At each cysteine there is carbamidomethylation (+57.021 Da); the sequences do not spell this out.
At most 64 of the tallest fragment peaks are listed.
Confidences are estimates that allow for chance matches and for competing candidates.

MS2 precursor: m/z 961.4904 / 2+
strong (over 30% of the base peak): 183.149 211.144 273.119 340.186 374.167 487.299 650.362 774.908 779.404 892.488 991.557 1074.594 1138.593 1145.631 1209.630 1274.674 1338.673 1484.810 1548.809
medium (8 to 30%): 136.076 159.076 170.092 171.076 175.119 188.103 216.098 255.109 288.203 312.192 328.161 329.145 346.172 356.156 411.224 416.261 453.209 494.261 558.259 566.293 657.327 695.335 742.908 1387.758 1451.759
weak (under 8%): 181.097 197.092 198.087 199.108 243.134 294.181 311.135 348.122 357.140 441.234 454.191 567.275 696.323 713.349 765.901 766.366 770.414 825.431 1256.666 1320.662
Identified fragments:
1484.81  y13-64
892.49  y7
1145.63  y10-64
1548.81  y13
779.40  y6
273.12  b3
1209.63  y10
991.56  y8
1274.67  y11-64
1074.59  y9-64
650.36  y5
774.91  y13^2
374.17  b4
1338.67  y11
183.15  int PL-28
340.19  int PLE
1138.59  y9
211.14  int PL
487.30  y4
175.12  y1
216.10  int NT
1387.76  y12-64
411.22  int PLEA
356.16  b4-18
159.08  b2
416.26  y3
558.26  int PLEAM[+15.9949]
1451.76  y12
695.34  b7-18
288.20  y2
657.33  int PLEAM[+15.9949]V
566.29  b6-18
453.21  b5-18
346.17  a4
742.91  y13-64^2
255.11  b3-18
188.10  int NT-28
136.08  imm(Y)
312.19  int TPL
696.32  b7-17
567.28  b6-17
825.43  y14^2
198.09  int NT-18
357.14  b4-17
294.18  int TPL-18
766.37  b8-18
441.23  int TPLE
181.10  int TP-18
454.19  b5-17
199.11  int TP
713.35  b7
1320.66  y11-18
765.90  y13-18^2
348.12  int EAM[+15.9949]
243.13  int LE
Likeliest peptide: TGNTPLEAM[+15.9949]VIEYAQLR
Match confidence: 99%
Modifications: oxidation on M9
Formula: C83H136N22O28S
Calculated monoisotopic mass: 1920.9615 Da
Precursor mass error: +2.5 ppm
Cleavages seen: 15 of 16
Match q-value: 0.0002
Organism: Acetivibrio thermocellus
Measured neutral mass: 1920.966 Da
Residues whose order the peaks leave open: T1-G2

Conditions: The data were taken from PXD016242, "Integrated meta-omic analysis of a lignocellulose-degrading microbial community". Sample details: organism: SEM1b microbial consortium (Ruminiclostridium thermocellum, Coprothermobacter proteolyticus, Methanothermobacter thermautotrophicus and others); material: cells from culture; medium: spruce cellulose medium; time: 23 h. Cleaved with trypsin. Data were collected with HCD fragmentation on Q Exactive.